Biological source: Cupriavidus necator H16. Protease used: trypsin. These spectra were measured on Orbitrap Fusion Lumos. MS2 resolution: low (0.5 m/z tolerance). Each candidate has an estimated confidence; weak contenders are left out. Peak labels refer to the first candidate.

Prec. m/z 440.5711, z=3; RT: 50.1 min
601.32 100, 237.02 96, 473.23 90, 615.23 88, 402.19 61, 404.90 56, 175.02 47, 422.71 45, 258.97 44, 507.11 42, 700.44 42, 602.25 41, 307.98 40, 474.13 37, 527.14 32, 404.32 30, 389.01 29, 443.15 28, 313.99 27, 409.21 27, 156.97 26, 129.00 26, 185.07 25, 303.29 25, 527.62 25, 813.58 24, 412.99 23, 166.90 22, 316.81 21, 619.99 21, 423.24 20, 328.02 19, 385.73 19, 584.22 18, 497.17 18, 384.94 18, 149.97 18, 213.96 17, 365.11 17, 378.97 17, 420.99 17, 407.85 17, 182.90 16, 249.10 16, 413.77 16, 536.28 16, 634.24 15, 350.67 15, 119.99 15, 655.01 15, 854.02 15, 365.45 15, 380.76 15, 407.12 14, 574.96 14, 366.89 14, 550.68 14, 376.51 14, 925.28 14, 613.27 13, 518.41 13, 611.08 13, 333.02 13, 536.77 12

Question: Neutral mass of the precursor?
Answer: 1318.691 Da; that is (m/z − 1.00728) times 3.

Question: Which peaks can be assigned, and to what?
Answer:
175.02 → y1 +R
303.29 → y2 +K
402.19 → y3 +V
473.23 → y4 +A
237.02 → y4++
601.32 → y5 +Q
700.44 → y6 +V
350.67 → y6++
813.58 → y7 +I
536.28 → y9++ +EE
249.10 → b2 +TM(ox)
507.11 → b4 +EE
407.12 → y7++ or y10+++
474.13 → y4 M+1
602.25 → y5 M+1

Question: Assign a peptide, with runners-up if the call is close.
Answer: TM(ox)EEIVQAVKR
Confidence: high

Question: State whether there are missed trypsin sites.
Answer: n = 1; after K10.

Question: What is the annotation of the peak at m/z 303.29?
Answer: The peak at m/z 303.29 comes from y2, that is, the last 2 residues (KR), charge 1+.